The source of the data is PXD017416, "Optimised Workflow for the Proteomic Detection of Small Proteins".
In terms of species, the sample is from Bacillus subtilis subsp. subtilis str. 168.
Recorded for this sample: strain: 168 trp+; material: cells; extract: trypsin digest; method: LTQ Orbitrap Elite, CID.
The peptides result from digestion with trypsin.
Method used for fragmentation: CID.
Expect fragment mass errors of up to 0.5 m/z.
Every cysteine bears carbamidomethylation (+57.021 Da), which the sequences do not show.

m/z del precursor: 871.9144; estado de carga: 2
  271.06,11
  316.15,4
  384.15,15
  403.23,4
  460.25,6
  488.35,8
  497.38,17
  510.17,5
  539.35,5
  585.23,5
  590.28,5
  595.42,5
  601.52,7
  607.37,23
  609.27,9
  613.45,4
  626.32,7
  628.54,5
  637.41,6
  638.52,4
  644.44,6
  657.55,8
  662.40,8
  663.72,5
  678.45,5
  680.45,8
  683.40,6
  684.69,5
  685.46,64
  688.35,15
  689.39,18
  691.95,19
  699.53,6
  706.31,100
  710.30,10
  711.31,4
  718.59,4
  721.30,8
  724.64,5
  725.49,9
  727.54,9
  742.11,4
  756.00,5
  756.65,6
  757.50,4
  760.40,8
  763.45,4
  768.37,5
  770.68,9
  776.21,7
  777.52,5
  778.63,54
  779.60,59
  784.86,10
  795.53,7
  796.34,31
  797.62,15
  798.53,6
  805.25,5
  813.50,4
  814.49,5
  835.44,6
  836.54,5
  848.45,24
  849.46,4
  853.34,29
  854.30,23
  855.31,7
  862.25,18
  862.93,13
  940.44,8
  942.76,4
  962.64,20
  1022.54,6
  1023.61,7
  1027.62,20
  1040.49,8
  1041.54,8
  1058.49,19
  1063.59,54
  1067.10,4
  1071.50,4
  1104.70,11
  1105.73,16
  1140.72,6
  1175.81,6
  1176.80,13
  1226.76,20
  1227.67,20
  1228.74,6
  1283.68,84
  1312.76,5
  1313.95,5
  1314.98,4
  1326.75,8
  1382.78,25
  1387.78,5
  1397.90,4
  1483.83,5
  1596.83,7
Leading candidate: SSN[Deamidated]AVGYTNYPDNVIK (confidence 0.95)
Modified residues: deamidation on N3
Formula: C76H115N19O28
Monoisotopic mass: 1741.8159 Da
Error: -0.9 ppm
Share of listed intensity explained: 35%
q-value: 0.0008
From protein: Pyruvate carboxylase (pyc, Q9KWU4)
Position in protein: 616-631
Neutral mass: 1741.814 Da
Order not fixed by the main ion series: P11-V14
Fragment assignments:
1283.68,y11
685.46,y6
1063.59,y9
1382.78,y12
848.45,y7
1226.76,y10
1227.67,y10 isotope
962.64,y8
1058.49,b10
691.95,y12++
862.93,p-H2O++
784.86,y14++
727.54,y13++
662.40,b7-H2O
1041.54,b10-NH3
1040.49,b10-H2O
680.45,b7
1596.83,b15
460.25,b5
1483.83,b14
849.46,y7 isotope
763.45,b8-H2O